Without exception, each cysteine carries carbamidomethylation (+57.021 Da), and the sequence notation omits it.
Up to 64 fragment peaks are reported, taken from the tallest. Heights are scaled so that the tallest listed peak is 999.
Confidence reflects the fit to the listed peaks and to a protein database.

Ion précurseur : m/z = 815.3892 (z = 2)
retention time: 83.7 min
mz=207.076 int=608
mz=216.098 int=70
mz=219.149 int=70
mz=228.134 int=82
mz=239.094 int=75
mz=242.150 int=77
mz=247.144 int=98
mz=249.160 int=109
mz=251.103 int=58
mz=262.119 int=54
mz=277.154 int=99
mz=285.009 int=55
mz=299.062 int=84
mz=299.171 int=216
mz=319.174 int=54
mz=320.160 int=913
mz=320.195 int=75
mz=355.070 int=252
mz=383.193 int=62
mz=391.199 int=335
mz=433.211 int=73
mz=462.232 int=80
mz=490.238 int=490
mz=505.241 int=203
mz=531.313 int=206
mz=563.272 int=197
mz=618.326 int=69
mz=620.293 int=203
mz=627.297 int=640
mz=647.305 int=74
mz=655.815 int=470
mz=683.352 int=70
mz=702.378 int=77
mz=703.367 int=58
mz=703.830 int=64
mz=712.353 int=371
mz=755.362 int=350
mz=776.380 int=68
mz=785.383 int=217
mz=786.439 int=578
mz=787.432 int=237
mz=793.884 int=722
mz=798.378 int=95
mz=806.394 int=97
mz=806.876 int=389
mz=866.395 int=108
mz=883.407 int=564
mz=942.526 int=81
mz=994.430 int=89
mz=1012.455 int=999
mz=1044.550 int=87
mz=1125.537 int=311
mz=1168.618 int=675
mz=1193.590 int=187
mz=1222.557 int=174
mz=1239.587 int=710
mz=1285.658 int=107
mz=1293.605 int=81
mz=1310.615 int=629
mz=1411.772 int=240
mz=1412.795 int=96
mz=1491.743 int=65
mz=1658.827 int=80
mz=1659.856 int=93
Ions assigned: 207.076 b1 | 228.134 int(NI) | 299.171 int(LAN) | 319.174 y3 | 320.160 b2 | 391.199 b3 | 433.211 y4 | 490.238 y5 | 505.241 b4 | 563.272 y10++ | 618.326 b5 | 620.293 y11++ | 627.297 y6 | 647.305 b11-H2O++ | 655.815 y12++ | 703.830 y13-NH3++ | 712.353 y13++ | 755.362 y7 | 806.394 precursor-H2O++ | 806.876 precursor-NH3++ | 866.395 y8-NH3 | 883.407 y8 | 994.430 y9-H2O | 1012.455 y9 | 1125.537 y10 | 1222.557 y11-NH3 | 1239.587 y11 | 1293.605 b11-H2O | 1310.615 y12
Match: (carb)-YLANIEQQHGNSGR
Est. probability: 99%
Modifications: carbamylation on the N-terminus
Matched intensity: 64%
Bond coverage: 11 of 13
From protein: Nuclear pore complex protein Nup50 (NUP50, Q9UKX7)
Residues: 193-206
Species: Homo sapiens
Precursor neutral mass: 1628.764 Da

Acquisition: Derived from Homo sapiens. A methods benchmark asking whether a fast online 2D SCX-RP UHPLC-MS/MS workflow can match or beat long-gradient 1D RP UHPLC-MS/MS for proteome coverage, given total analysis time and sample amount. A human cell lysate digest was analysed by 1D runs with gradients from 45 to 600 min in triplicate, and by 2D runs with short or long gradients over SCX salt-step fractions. The sample: run type: fraction series; material: cell lysate tryptic digest; method: 2D SCX-RP UHPLC-MS/MS, long gradients; fraction: SCX 20 mM salt step. The peptides come from proteins digested with trypsin. Fragmentation by HCD.